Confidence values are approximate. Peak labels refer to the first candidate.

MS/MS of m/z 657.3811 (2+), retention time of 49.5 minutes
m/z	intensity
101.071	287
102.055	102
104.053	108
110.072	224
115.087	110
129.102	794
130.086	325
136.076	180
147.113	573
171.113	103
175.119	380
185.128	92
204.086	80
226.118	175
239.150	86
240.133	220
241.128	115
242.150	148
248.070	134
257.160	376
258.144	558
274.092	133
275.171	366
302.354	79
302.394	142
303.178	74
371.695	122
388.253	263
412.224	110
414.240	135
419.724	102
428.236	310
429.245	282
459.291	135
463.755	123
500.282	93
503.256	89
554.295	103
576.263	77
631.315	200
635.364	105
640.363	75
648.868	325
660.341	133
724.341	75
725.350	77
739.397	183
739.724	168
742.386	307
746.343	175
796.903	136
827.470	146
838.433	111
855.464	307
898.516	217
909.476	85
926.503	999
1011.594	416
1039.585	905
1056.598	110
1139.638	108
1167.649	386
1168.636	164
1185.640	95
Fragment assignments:
ion	m/z
y1	147.113
y2	275.171
y3	388.253
y4	459.291
y9	1056.598
b4	500.282
b6	742.386
b6^2+	371.695
b7	855.464
b7^2+	428.236
b8	926.503
b8^2+	463.755
b9	1039.585
b10	1167.649
y1-H2O	129.102
y1-NH3	130.086
y2-H2O	257.160
y2-NH3	258.144
b2-NH3	241.128
b6-NH3	725.350
b7-NH3	838.433
b7-NH3^2+	419.724
b8-NH3	909.476
a7	827.470
a8	898.516
a9	1011.594
a10	1139.638
prec-NH3^2+	648.868
int. LA	185.128
int. LQ	242.150
immonium Q	101.071
immonium E	102.055
b10 isotope	1168.636
Match: TRLEQNLALQK (confident, 99%)
Molecular formula: C56H100N18O18
Error: +1.0 ppm
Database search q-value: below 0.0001
Residues whose order the peaks leave open: T1-R2, L3-E4, Q5-N6

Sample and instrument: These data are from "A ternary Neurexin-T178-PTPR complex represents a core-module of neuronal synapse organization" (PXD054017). Species in the dataset: Mus musculus and Rattus norvegicus. Conditions of this sample: material: brain membrane fraction; treatment: none (input membranes); method: Q Exactive HF-X, HCD top25. The digest was prepared with trypsin. Tandem mass spectra were obtained by HCD.